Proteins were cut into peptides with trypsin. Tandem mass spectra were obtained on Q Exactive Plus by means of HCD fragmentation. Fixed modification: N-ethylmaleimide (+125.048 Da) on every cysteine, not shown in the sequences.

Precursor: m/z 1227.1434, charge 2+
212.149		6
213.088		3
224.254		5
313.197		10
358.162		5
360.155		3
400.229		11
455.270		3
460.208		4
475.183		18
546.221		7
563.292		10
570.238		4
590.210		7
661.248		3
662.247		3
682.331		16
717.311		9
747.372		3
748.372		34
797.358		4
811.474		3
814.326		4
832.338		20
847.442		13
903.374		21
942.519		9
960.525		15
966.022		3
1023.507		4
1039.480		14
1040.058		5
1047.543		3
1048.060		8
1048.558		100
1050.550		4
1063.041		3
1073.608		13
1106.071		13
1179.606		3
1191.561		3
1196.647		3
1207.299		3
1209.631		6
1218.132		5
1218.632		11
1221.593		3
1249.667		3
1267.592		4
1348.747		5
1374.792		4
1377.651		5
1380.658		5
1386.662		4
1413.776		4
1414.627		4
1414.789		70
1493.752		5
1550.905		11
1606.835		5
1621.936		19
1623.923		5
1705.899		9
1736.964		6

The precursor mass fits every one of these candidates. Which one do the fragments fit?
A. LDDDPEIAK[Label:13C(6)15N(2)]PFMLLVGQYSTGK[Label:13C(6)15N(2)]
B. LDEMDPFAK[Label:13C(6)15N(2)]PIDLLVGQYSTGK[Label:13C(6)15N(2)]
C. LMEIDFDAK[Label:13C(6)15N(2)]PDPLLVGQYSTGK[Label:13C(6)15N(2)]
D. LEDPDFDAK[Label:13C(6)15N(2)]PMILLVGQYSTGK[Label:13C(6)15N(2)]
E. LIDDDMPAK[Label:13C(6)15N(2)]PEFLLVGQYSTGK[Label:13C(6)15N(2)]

The answer is LEDPDFDAK[Label:13C(6)15N(2)]PMILLVGQYSTGK[Label:13C(6)15N(2)], option D. Series b and y, matched ions: 13 for A, 15 for B, 13 for C, 27 for D and 13 for E.

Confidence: 99%
Ion assignments: 1048.558: y19^2; 1414.789: y13; 748.372: y7; 903.374: b8; 832.338: b7; 1621.936: y15; 475.183: DPDF internal; 682.331: PDFDAK[Label:13C(6)15N(2)] internal; 960.525: y9; 1039.480: b9; 1073.608: y10; 1106.071: y20^2; 847.442: y8; 400.229: y4; 1550.905: y14; 1218.632: p-17^2; 313.197: y3; 563.292: y5; 942.519: y17^2; 717.311: b6; 1705.899: b15; 546.221: PDFDA internal; 1736.964: y16; 212.149: y2; 1606.835: b14; 1380.658: b12; 1493.752: b13; 1218.132: p-18^2; 358.162: b3; 814.326: b7-18; 570.238: b5; 811.474: y15^2; 455.270: PMIL internal; 747.372: b13^2; 213.088: DP internal; 360.155: PDF internal